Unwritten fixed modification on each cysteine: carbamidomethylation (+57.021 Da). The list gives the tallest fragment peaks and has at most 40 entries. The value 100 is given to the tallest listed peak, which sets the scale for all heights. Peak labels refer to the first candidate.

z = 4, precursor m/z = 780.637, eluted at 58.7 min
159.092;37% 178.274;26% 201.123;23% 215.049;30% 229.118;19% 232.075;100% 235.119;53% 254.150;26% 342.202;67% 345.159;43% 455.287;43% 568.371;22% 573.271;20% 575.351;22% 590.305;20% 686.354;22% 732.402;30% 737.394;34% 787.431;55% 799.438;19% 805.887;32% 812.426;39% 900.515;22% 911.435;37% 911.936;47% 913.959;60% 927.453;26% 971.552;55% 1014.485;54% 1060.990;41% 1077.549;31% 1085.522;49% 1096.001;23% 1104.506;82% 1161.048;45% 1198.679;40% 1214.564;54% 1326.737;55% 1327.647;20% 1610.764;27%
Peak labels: y7 = 812.426 | y20(2+) = 1060.990 | y21(2+) = 1104.506 | y22(2+) = 1161.048 | b2 = 232.075 | b3 = 345.159 | b5 = 573.271 | b6 = 686.354 | b7 = 799.438 | y6-H2O = 737.394 | y21-NH3(2+) = 1096.001 | int(ILD) = 342.202 | int(ILDI) = 455.287
Leading candidate: ACILDILLSSETPN[Ammonia-loss]PDAIEASNGTIQEHK
Probability: 20%
Also possible: ACILDILLSSETPNPDAIEASN[Ammonia-loss]GTIQEHK (prob. 15%)
Positional isomers that this scan does not fully resolve.
Precursor neutral mass: 3118.519 Da

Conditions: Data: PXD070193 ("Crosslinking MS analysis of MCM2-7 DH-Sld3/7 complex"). The sample was sourced from Saccharomyces cerevisiae. Recorded for this sample: run type: fraction series; material: purified MCM2-7 double hexamer-Sld3/Sld7 protein complex; treatment: BS3 crosslinking; dose: 5 mM BS3; extract: tryptic peptides, size exclusion enriched crosslinked peptides; fraction: SEC fraction 6. Proteins were proteolysed with trypsin. Run on Orbitrap Fusion Lumos.